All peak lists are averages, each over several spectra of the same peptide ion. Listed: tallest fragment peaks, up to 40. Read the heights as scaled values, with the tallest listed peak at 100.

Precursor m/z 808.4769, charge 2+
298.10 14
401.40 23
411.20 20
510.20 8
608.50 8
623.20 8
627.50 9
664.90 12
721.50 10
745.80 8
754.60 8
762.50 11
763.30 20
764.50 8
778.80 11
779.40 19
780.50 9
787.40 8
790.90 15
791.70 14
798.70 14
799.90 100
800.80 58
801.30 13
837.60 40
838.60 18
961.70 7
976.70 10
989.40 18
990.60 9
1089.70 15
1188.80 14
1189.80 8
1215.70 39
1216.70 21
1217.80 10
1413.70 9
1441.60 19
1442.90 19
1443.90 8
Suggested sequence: C[Carbamidomethyl]HLVLRPIPELLR [99%]
Theoretical neutral mass: 1614.9392 Da
Bond coverage: 9 of 12
Source protein: Striated muscle-specific serine/threonine-protein kinase (Speg, Q63638)
Organism: Rattus norvegicus
Order not fixed by the main ion series: C1-H2, P7-I8, P9-E10
Annotation:
b2	298.10
y3	401.40
b3	411.20
b4	510.20
b10(2+)	608.50
b5	623.20
y5	627.50
b11(2+)	664.90
b12(2+)	721.50
b6-NH3	762.50
b6	779.40
b6 13C	780.50
precursor-H2O(2+)	799.90
y7	837.60
y7 13C	838.60
a8	961.70
y8-NH3	976.70
b8	989.40
b8 13C	990.60
y9-NH3	1089.70
y10-NH3	1188.80
y10-NH3 13C	1189.80
b10	1215.70
b10 13C	1216.70
b12	1441.60

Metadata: Sample organism: Rattus norvegicus. The technique used to fragment the peptides was CID. Fragment m/z values are accurate only to about 0.5.